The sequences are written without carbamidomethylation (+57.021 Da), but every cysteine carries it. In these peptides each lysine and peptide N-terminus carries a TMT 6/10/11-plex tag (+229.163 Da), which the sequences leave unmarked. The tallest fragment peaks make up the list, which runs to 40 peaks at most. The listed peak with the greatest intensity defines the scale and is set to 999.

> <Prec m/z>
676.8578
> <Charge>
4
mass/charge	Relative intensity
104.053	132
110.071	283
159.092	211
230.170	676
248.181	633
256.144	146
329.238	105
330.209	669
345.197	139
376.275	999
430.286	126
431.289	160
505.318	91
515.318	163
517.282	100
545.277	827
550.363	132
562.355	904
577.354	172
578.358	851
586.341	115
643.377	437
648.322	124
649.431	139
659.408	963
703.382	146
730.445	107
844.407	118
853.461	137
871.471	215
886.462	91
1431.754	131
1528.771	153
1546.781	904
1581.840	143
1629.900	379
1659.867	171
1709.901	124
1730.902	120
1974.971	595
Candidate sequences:
1. DAEMPATEKDLAEDAPWK, confident
Molecular formula: C111[13C]12H193N24[15N]3O38S
Calculated monoisotopic mass: 2703.4034 Da
Share of listed intensity explained: 65%
Bond coverage: 11 of 17
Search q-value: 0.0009
Organism: Homo sapiens
Precursor neutral mass: 2703.402 Da
Order not fixed by the main ion series: A2-E3, M4-A6, T7-K9, E13-D14
Annotation: immonium M at 104.053, immonium W at 159.092, cleaved tag at 230.170, y3(2+) at 330.209, b1 at 345.197, y1 at 376.275, a3 at 517.282, b3 at 545.277, y2 at 562.355, y3 at 659.408, internal TEKD at 703.382, y4 at 730.445, b6 at 844.407, y11-18(2+) at 871.471, b9 at 1431.754, b10-18 at 1528.771, b10 at 1546.781, b11 at 1659.867, b12 at 1730.902, b14 at 1974.971

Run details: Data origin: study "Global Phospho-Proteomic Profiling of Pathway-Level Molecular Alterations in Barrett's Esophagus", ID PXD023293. Sample origin: Homo sapiens. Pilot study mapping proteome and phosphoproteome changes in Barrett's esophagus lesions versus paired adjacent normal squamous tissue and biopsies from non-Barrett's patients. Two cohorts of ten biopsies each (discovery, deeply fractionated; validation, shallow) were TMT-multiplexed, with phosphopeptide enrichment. Conditions of this sample: material: esophageal biopsy; multiplexed: Barrett's esophagus, paired adjacent normal and non-Barrett's control biopsies. Enzyme used for proteolysis: trypsin. What were the spectra measured on? Q Exactive HF-X. Fragments with a clear isotope pattern were recalculated as singly charged ions.